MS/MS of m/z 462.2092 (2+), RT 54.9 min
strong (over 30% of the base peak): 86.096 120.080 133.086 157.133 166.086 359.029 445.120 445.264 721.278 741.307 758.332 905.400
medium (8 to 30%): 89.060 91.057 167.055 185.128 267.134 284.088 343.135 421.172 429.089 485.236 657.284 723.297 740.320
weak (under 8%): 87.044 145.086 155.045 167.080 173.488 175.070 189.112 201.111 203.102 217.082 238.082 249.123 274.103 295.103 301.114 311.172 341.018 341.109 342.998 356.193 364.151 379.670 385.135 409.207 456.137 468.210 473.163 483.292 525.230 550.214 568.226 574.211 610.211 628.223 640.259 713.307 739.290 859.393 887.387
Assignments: 166.086 (y1) | 267.134 (y2) | 568.226 (y5) | 739.290 (y7) | 185.128 (b2) | 356.193 (b4) | 485.236 (b5) | 657.284 (b7) | 758.332 (b8) | 249.123 (y2-H2O) | 364.151 (y3-H2O) | 421.172 (y4-H2O) | 550.214 (y5-H2O) | 721.278 (y7-H2O) | 468.210 (b5-NH3) | 525.230 (b6-NH3) | 640.259 (b7-NH3) | 740.320 (b8-H2O) | 741.307 (b8-NH3) | 157.133 (a2) | 217.082 (int. DT) | 274.103 (int. GDT) | 301.114 (int. GNE) | 86.096 (immonium L/I) | 120.080 (immonium F)
Peptide: ALGNEGDTF
Probability correct: 99%
Also possible: none close
Modified residues: none | Formula: C39H58N10O16 | Monoisotopic mass: 922.4032 Da | Matched intensity: 55% | Bond coverage: 5 of 8 | Observed mass: 922.404 Da

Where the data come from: The origin of the sample is Homo sapiens. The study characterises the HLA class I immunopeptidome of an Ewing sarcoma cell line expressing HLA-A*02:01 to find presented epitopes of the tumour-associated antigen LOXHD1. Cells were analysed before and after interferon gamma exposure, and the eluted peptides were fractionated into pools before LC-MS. The samples were not digested with a protease. Analysis was carried out on Orbitrap Fusion.